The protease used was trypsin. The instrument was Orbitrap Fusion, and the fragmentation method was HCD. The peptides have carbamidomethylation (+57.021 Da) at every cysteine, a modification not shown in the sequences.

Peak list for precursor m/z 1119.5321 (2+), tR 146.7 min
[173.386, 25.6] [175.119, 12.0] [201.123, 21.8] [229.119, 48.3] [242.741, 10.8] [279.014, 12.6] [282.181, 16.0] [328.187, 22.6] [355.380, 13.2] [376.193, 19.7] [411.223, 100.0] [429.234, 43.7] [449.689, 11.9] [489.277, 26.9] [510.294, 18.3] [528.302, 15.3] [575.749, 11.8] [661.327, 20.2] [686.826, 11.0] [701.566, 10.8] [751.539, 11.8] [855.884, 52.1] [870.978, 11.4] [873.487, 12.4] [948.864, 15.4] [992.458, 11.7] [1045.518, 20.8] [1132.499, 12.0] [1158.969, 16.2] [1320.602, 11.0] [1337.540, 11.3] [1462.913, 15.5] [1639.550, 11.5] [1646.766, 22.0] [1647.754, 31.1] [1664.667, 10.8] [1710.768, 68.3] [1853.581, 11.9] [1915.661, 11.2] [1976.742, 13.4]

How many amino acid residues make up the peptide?
Number of residues: 20.

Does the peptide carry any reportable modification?
Yes. Modification(s): oxidation on M10.

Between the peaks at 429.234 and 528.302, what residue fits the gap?
The gap amounts to 99.068; the matching residue is valine (V) at residue mass 99.068.

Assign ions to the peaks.
175.119 = y1+, 201.123 = a2+, 229.119 = b2+, 328.187 = b3+, 376.193 = y3+, 411.223 = b4-H2O+, 429.234 = b4+, 489.277 = y4+, 510.294 = b5-H2O+, 528.302 = b5+, 661.327 = y6+, 855.884 = y15++, 873.487 = y8+, 1045.518 = y10+, 1646.766 = y15-CH4SO+, 1710.768 = y15+

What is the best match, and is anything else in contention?
VEVTVPEEYM(ox)GDVIGDINSR
Confidence: 0.99
Next best: -

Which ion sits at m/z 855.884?
The annotation at m/z 855.884 is y15++, which stands for the last 15 residues (PEEYMGDVIGDINSR), charge 2+.